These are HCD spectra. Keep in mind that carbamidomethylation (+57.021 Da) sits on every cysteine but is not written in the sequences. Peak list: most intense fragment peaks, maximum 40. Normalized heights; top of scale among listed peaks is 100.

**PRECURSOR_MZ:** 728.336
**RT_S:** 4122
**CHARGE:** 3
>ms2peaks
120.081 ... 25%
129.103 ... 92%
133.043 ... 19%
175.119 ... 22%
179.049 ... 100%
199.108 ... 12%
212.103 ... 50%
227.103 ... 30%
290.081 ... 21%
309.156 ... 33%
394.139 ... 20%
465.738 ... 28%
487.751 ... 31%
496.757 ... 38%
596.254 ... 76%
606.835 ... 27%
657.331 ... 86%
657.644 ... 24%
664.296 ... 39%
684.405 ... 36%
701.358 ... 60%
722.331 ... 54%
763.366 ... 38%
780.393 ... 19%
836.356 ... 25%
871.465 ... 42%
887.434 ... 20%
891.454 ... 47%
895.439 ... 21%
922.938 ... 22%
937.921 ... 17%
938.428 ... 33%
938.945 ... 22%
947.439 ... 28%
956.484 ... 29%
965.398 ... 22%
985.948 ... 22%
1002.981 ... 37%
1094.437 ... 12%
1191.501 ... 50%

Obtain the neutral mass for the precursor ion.
That works out to 2181.986 Da: (m/z − 1.00728) × 3.

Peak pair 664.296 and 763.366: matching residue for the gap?
A residue mass of 99.068, that of valine (V), matches the observed gap of 99.070.

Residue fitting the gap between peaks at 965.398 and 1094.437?
Gap 129.039: glutamate (E), residue mass 129.043.

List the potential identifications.
PPNPEEVKTPEEGEKQSQC
Estimated confidence: 98%
Next best: none found

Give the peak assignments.
y1 = 179.049, y3 = 394.139, y7 = 836.356, y8 = 965.398, y9 = 1094.437, y10 = 1191.501, y10^2 = 596.254, y16^2 = 937.921, b3 = 309.156, b6 = 664.296, b7 = 763.366, b8 = 891.454, b9^2 = 496.757, b16^2 = 895.439, b17^2 = 938.945, b18^2 = 1002.981, y2-NH3 = 290.081, y17-H2O^2 = 985.948, b9-H2O^2 = 487.751, prec-H2O^3 = 722.331, int TP = 199.108, int PN = 212.103, int PE = 227.103, Imm-C(cam) = 133.043, y16^2 iso1 = 938.428

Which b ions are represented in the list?
b3, b6, b7, b8, b9, b16, b17 and b18.